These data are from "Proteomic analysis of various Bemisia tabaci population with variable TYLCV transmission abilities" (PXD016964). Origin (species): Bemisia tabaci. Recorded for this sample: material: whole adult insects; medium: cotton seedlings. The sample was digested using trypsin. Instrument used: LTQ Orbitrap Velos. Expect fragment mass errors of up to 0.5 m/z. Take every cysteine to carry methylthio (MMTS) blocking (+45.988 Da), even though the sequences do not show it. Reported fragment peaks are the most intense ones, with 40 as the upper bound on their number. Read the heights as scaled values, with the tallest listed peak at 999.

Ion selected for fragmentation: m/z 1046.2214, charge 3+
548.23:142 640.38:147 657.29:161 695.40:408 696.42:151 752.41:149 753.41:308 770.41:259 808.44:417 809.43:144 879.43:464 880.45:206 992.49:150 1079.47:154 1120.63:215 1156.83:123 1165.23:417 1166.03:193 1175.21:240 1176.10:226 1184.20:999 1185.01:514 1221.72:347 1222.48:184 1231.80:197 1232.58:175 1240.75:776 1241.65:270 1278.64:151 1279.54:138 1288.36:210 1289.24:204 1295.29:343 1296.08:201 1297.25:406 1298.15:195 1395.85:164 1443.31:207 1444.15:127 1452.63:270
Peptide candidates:
- TNNTLILPANTGDVSTFVAQSLAIFNSLSK	90%
Modifications: none; Chemical formula: C139H226N36O46; Theoretical neutral mass: 3135.6452 Da; Precursor mass error: -0.9 ppm; Explained intensity: 70%; Bonds covered: 9 of 29; Protein's organism: Bemisia tabaci; Precursor neutral mass: 3135.642 Da
Peak identities: 548.23 y(5), 657.29 b(6), 695.40 y(6), 696.42 y(6) isotope, 752.41 b(7)-H2O, 753.41 b(7)-NH3, 770.41 b(7), 808.44 y(7), 809.43 y(7) isotope, 879.43 y(8), 992.49 y(9) or y(19)++, 1079.47 y(10), 1120.63 b(22)-H2O++, 1165.23 b(23)++, 1175.21 y(23)-H2O++, 1184.20 y(23)++, 1221.72 b(24)++, 1231.80 y(24)-H2O++, 1240.75 y(24)++, 1278.64 y(12), 1279.54 y(12) isotope, 1288.36 y(25)-H2O++, 1295.29 b(25)++, 1297.25 y(25)++, 1443.31 b(28)-H2O++